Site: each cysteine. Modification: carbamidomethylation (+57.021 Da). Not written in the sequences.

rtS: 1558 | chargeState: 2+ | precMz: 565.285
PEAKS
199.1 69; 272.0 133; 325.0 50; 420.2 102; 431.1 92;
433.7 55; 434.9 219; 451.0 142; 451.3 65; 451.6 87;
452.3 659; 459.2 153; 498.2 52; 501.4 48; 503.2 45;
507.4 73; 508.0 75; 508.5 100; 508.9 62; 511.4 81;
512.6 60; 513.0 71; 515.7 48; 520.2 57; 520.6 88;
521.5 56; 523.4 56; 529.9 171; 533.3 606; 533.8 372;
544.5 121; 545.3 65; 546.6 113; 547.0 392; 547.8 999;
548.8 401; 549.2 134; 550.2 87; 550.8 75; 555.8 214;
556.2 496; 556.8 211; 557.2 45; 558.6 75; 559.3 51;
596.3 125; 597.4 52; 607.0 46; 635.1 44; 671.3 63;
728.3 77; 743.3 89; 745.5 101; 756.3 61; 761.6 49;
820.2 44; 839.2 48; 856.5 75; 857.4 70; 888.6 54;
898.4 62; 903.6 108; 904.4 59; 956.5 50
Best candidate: IICM(ox)HGGIGR - very strong, 99%
Modified residues: oxidation on M4; Chemical formula: C46H80N16O13S2; Explained intensity: 21%; Cleavages seen: 6 of 9; Precursor neutral mass: 1128.555 Da; Order not fixed by the main ion series: G7-I8, G9-R10
Labelled peaks: 199.1 -> a2; 452.3 -> y8^2; 459.2 -> y5; 556.2 -> parent-H2O^2; 596.3 -> y6; 597.4 -> y6 13C; 671.3 -> b5; 728.3 -> b6; 743.3 -> y7; 898.4 -> b8

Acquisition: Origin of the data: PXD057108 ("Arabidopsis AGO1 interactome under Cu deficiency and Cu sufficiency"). The sample derives from Arabidopsis thaliana. Sample conditions: strain: Col-0; material: seedlings; time: 12 days growth; extract: Strep-Tactin affinity purification of TST-AGO1 complexes. Digestion of the proteins employed trypsin. Mass spectrometer Orbitrap Fusion, fragmentation CID. Fragment m/z values are accurate only to about 0.5.